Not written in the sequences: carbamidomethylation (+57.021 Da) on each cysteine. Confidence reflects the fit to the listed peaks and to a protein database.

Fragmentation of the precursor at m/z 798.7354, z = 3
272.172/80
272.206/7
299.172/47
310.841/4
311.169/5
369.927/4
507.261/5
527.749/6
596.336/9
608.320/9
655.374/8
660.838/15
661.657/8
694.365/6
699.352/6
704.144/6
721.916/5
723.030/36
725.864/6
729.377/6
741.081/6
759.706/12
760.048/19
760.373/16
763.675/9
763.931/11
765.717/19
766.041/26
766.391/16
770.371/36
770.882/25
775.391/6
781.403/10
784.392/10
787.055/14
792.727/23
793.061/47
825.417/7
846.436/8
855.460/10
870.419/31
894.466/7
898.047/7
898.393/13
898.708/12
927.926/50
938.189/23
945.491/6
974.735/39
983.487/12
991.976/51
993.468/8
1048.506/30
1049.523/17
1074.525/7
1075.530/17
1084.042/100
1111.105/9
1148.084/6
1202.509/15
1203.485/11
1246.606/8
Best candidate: VQALKDAEHRGDEVTHTAFNR
How sure: 0.99
Monoisotopic mass: 2393.1836 Da | Precursor error: +0.3 ppm | Explained intensity: 54% | Bond coverage: 13 of 20 | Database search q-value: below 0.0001 | Protein: Phosphate transport regulator (MXAN_2281, Q1DA21) | Taxon: Myxococcus xanthus
Fragment annotation: 1084.042 y19++, 991.976 y17++, 927.926 y16++, 299.172 b3, 793.061 precursor-NH3+++, 723.030 y19+++, 770.371 y13++, 870.419 y15++, 1048.506 y18++, 792.727 precursor-H2O+++, 765.717 y20+++, 1075.530 y19-NH3++, 766.391 b14-NH3++, 660.838 b12++, 855.460 b8, 608.320 y5, 846.436 y7, 655.374 b6, 825.417 b15++, 1074.525 y9, 1148.084 y20++, 945.491 y8, 699.352 y18+++, 507.261 y4

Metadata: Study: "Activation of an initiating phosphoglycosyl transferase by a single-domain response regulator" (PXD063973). Source organism: Myxococcus xanthus DK 1622. Sample details: strain: DK1622 background; material: cells. Digestion of the proteins employed trypsin. The instrument was Orbitrap Exploris 480, and the fragmentation method was HCD.